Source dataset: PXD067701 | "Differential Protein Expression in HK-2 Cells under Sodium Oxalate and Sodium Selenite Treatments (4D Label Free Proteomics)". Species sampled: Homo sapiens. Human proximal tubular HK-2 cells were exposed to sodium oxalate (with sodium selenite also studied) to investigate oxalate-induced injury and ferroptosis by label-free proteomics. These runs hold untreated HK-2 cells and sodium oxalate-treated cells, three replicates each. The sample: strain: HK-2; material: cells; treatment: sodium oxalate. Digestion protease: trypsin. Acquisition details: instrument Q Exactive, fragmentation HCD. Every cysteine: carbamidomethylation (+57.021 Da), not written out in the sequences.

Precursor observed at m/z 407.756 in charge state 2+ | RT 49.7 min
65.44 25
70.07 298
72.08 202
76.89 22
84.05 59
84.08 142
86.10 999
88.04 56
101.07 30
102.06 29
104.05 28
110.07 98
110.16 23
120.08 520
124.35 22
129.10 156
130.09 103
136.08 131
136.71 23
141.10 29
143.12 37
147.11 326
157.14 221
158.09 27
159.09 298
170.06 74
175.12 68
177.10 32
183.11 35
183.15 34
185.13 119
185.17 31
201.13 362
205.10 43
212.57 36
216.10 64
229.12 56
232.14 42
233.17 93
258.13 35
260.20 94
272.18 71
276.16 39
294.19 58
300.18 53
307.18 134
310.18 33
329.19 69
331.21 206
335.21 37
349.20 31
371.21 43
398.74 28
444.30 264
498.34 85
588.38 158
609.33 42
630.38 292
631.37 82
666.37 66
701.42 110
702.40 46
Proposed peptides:
#1 LAWIVGR (prob. 98%)
PTMs: none; Elemental formula: C39H63N11O8; Matched intensity: 45%; Bonds covered: 6 of 6; Protein match: Glutathione S-transferase 3, mitochondrial (MGST3, O14880); Residues: 91-97; Species: Homo sapiens; Termini: one end was not made by the enzyme
Annotation:
- imm V, 72.08
- imm L/I, 86.10
- a2, 157.14
- y1-17, 158.09
- imm W, 159.09
- y1, 175.12
- b2, 185.13
- y2, 232.14
- internal WI-28, 272.18
- internal WI, 300.18
- y5-17^2, 307.18
- y3, 331.21
- b3, 371.21
- precursor-18^2, 398.74
- y4, 444.30
- y5, 630.38
- y6, 701.42